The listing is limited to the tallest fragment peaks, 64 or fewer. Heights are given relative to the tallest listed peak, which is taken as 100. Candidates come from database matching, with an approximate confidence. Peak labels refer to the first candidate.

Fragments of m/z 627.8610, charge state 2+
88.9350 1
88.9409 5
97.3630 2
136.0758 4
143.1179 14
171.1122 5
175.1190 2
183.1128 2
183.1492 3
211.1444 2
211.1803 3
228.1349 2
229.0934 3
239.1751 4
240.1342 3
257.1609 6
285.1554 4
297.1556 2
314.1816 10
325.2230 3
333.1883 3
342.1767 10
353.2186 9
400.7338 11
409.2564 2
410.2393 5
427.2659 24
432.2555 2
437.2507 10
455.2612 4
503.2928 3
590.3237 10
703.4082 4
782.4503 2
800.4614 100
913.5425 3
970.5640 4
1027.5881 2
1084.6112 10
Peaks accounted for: 175.1190 [y1 +R]; 333.1883 [y3 +TG]; 432.2555 [y4 +V]; 503.2928 [y5 +A]; 590.3237 [y6 +S]; 703.4082 [y7 +I]; 800.4614 [y8 +P]; 400.7338 [y8(2+)]; 913.5425 [y9 +L]; 970.5640 [y10 +G]; 1027.5881 [y11 +G]; 1084.6112 [y12 +G]; 171.1122 [b2 +GL]; 228.1349 [b3 +G]; 285.1554 [b4 +G]; 342.1767 [b5 +G]; 455.2612 [b6 +L]; 782.4503 [y8-H2O]; 437.2507 [b6-H2O]; 143.1179 [a2]; 257.1609 [a4]; 314.1816 [a5]; 427.2659 [a6]; 183.1492 [internal LP-CO]; 211.1444 [internal LP]
Leading candidate: GLGGGLPISAVTGR
Certainty: 99%
PTMs: none
Elemental formula: C54H95N17O17
Precursor mass error: -1.4 ppm
Matched intensity: 84%
Bonds covered: 11 of 13
From protein: 4-aminobutyrate aminotransferase apoenzyme (Pden_2338, A1B4I5)
Position in protein: 266-279
Organism: Paracoccus denitrificans
Precursor neutral mass: 1253.707 Da
Residues the ladder does not order: G1-L2, T12-G13

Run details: The origin of the sample is Paracoccus denitrificans SD1. Experimental condition: material: cells. Protein cleavage by trypsin. Instrument and fragmentation method: Orbitrap Exploris 480, HCD.